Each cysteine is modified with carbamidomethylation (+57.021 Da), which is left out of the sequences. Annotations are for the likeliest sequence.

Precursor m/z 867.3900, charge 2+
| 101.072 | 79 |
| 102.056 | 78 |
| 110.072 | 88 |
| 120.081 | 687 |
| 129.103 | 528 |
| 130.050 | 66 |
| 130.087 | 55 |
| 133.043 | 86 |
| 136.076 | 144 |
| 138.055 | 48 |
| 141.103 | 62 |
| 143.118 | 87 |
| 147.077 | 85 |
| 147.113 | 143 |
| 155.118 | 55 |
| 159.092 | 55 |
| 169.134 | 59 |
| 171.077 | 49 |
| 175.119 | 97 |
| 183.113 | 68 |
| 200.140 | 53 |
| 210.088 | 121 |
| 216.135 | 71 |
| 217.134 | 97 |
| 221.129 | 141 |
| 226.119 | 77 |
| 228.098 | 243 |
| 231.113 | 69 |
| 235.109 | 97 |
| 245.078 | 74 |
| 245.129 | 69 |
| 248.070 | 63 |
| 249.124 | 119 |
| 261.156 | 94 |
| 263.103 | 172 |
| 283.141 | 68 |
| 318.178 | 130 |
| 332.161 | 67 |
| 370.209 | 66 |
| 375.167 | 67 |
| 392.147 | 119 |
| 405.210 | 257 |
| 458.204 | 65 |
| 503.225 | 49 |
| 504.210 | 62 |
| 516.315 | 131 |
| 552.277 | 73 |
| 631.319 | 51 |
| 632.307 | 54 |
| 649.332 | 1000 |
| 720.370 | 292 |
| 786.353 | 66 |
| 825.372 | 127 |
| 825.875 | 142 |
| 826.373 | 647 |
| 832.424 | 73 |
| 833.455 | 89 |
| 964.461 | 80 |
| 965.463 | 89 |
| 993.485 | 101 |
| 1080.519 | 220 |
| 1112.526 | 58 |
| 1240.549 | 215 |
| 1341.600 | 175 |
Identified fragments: 147.113 is y(1), 261.156 is y(2), 318.178 is y(3), 405.210 is y(4), 552.277 is y(5), 649.332 is y(6), 720.370 is y(7), 833.455 is y(8), 993.485 is y(9), 1080.519 is y(10), 1240.549 is y(11), 1341.600 is y(12), 129.103 is y(1)-H2O, 130.087 is y(1)-NH3, 631.319 is y(6)-H2O, 632.307 is y(6)-NH3, 786.353 is y(14)-H2O(2+), 228.098 is b(3)-H2O, 375.167 is b(4)-H2O, 217.134 is int PF-CO, 221.129 is int TF-CO, 231.113 is int TF-H2O, 235.109 is int FS, 245.129 is int PF, 248.070 is int CS, 249.124 is int TF, 332.161 is int PFS, 503.225 is int PFSGN, 120.081 is Imm-F, 133.043 is Imm-C(cam)
Shortlist:
1. GSTFTCSCLAPFSGNK | near certain
Molecular formula: C73H112N20O25S2
Share of listed intensity explained: 61%
Protein match: Factor VII-activating protease (HABP2, Q14520)
Order not fixed by the main ion series: G1-F4

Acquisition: Species sampled: Homo sapiens. Fragmentation was done with HCD.